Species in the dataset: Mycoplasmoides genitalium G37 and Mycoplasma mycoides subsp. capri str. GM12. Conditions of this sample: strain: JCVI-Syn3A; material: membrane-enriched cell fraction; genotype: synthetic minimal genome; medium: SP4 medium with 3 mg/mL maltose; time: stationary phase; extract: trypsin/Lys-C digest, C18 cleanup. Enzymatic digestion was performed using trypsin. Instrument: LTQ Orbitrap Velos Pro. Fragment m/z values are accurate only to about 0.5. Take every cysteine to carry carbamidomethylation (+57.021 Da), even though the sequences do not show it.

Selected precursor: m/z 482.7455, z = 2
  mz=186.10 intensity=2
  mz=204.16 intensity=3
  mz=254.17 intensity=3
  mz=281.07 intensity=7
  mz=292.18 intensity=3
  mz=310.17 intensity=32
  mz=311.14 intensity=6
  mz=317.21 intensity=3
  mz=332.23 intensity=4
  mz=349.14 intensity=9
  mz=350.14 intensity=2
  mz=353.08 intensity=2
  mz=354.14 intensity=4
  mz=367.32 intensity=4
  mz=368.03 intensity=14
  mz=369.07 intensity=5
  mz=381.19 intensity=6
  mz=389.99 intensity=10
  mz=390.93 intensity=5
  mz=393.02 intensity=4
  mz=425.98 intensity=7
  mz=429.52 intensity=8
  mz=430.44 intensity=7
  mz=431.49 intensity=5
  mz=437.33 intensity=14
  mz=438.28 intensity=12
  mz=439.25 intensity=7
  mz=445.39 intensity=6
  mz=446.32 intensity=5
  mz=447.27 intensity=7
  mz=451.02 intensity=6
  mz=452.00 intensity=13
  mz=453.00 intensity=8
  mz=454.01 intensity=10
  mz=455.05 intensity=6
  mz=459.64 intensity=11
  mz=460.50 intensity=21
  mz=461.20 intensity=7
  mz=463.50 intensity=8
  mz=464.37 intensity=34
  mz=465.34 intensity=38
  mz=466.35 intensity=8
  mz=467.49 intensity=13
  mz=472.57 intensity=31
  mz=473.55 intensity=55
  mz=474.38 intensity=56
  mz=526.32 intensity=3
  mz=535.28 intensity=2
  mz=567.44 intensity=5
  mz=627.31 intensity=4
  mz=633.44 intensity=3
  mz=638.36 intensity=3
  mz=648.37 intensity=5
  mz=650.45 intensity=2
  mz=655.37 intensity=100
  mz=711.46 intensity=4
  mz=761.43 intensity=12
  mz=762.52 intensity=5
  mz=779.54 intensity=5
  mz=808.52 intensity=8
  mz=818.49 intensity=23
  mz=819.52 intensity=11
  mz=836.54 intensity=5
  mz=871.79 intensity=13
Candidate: RPSANEYK
Assignment confidence: good, 95%
Molecular formula: C41H65N13O14
Calculated mass: 963.4774 Da
Bond coverage: 5 of 7
Source protein: Putative tRNA (cytidine(34)-2'-O)-methyltransferase (TS59_0677, A0AAE2EJ41)
Location: 50-57
Measured neutral mass: 963.476 Da
Termini: one end was not made by the enzyme
Residues the ladder does not order: S3-N5
Assignments: 254.17: b2, 292.18: y2-H2O, 310.17: y2, 473.55: precursor-H2O^2+, 526.32: b5, 535.28: y4-H2O, 638.36: b6-NH3, 655.37: b6, 711.46: y6, 808.52: y7, 818.49: b7, 819.52: b7 iso1